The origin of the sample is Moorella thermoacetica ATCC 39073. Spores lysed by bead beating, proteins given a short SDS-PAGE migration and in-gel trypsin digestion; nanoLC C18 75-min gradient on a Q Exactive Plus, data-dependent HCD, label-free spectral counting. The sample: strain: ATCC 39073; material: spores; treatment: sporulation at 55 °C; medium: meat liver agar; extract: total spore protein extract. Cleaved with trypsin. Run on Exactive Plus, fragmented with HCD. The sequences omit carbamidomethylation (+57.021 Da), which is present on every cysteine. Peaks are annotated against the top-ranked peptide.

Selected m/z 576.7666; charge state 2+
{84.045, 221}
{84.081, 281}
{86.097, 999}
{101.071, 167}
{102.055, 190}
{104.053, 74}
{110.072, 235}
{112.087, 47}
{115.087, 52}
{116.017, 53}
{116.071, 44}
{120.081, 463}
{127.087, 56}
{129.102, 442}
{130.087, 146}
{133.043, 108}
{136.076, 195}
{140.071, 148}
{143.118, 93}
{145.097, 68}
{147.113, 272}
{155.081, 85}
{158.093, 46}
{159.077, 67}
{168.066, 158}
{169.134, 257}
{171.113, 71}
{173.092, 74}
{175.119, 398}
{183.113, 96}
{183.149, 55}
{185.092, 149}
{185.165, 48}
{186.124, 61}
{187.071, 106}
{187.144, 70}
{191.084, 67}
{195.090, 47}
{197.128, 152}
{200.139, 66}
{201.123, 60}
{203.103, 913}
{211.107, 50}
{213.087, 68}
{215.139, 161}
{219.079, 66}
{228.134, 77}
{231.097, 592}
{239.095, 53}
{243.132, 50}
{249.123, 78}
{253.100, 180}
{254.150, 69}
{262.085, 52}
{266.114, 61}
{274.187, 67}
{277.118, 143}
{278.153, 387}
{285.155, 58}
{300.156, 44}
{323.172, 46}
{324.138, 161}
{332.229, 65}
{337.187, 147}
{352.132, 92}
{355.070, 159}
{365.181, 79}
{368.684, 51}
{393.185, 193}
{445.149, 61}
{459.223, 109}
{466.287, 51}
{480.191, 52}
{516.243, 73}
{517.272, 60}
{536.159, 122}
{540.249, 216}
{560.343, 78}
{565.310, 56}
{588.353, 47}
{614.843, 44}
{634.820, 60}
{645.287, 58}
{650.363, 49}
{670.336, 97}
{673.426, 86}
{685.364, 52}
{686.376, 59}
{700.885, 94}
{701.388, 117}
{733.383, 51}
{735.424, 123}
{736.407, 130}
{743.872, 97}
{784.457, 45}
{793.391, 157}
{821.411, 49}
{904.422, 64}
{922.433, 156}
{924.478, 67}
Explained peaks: y1 (147.113); y2 (278.153); y4 (540.249); y7 (793.391); y8 (922.433); b2 (231.097); y1-H2O (129.102); y1-NH3 (130.087); y8-H2O (904.422); b2-H2O (213.087); a2 (203.103); internal-GPV (254.150); internal-PVFN[Deamidated] (459.223); imm(E-H2O) (84.045); imm(K-NH3) (84.081); imm(E) (102.055); imm(M) (104.053); imm(F) (120.081)
Suggested sequence: TEEGPVFN[Deamidated]MK - high, 99%
Modifications: deamidation on N8
Elemental formula: C50H77N11O18S
Calculated mass: 1151.5169 Da
Mass error: +1.5 ppm
Cleavages seen: 5 of 9
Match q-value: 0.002
Neutral mass: 1151.519 Da
Order not shown by the fragments: T1-E2, G4-V6, F7-N8